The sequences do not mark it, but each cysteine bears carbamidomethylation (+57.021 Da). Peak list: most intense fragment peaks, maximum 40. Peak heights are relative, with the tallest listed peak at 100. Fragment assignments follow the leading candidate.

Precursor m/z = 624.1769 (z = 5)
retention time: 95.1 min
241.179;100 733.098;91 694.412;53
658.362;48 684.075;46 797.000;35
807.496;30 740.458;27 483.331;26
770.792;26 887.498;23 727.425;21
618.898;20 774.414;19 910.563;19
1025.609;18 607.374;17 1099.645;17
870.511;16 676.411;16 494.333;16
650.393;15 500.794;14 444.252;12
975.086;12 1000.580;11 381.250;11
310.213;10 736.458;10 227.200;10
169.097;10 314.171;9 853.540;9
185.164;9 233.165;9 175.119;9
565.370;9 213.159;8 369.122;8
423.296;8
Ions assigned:
* 733.098 = y18 3+
* 694.412 = b7
* 684.075 = y17 3+
* 797.000 = y13 2+
* 807.496 = b8
* 740.458 = y12 2+
* 770.792 = y19 3+
* 618.898 = y10 2+
* 910.563 = y15 2+
* 1025.609 = y17 2+
* 607.374 = y15 3+
* 676.411 = y11 2+
* 494.333 = b5
* 650.393 = y16 3+
* 975.086 = y16 2+
* 381.250 = b4
* 310.213 = internal PLV
* 169.097 = b2
* 314.171 = internal LAE
* 853.540 = y14 2+
* 185.164 = internal LV-CO
* 175.119 = y1
* 565.370 = b6
* 213.159 = internal LV
* 423.296 = internal PLVL
Peptide call: APLVLAELLFTENIIKDVQKNRPLLLR, very strong, 99%
Mods: none
Chemical formula: C144H246N38O38
Calculated monoisotopic mass: 3115.8485 Da
Precursor mass error: -0.1 ppm
Bonds covered: 16 of 26
Species: Drosophila melanogaster
Order not fixed by the main ion series: A1-P2, L3-V4, V18-L26

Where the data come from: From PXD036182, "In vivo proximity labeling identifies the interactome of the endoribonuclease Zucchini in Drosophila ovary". Material from Drosophila melanogaster was analysed. Sample conditions: material: ovary; genotype: transgenic Zucchini-TurboID; treatment: bait: Zucchini-TurboID; extract: streptavidin-enriched biotinylated peptides. Proteins were proteolysed with trypsin. Which instrument and fragmentation? Orbitrap Eclipse and HCD.